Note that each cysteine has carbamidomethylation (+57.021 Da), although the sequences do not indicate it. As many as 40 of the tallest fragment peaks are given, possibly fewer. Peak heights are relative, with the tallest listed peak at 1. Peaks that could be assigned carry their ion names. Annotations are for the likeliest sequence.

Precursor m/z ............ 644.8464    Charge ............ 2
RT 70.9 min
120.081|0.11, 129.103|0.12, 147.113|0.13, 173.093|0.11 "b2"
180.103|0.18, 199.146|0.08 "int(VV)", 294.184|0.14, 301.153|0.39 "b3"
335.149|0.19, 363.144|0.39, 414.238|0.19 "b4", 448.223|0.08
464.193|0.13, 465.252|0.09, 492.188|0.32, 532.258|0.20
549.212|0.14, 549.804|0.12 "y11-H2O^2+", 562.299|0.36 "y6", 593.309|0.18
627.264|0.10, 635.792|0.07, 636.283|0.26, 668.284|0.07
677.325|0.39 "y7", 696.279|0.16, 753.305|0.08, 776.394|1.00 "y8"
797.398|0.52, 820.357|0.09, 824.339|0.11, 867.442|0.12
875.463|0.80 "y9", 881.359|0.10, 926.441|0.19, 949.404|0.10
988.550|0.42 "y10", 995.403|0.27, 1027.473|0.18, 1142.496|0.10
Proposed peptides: {"TAQLVVDTSAAGR": 0.99}
Modifications: none
Precursor error: -0.0 ppm
Explained intensity: 44%
Cleavages seen: 6 of 12
Source protein: HECT-type E3 ubiquitin transferase (eel-1, U4PBY0)
Position in protein: 3521-3533
Organism: Caenorhabditis elegans
Precursor neutral mass: 1287.678 Da

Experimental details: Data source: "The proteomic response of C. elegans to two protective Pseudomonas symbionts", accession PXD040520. This one is from Caenorhabditis elegans. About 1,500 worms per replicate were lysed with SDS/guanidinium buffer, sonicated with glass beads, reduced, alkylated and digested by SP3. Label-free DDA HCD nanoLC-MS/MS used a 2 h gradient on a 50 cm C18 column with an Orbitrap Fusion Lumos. Experimental condition: material: whole body; genotype: wild type; treatment: Pseudomonas lurida MYb11; time: 12 h post L4 (young adult); medium: peptone-free medium plates. Cleavage enzyme: trypsin. Fragmentation was carried out by HCD, with Orbitrap Fusion Lumos as the instrument.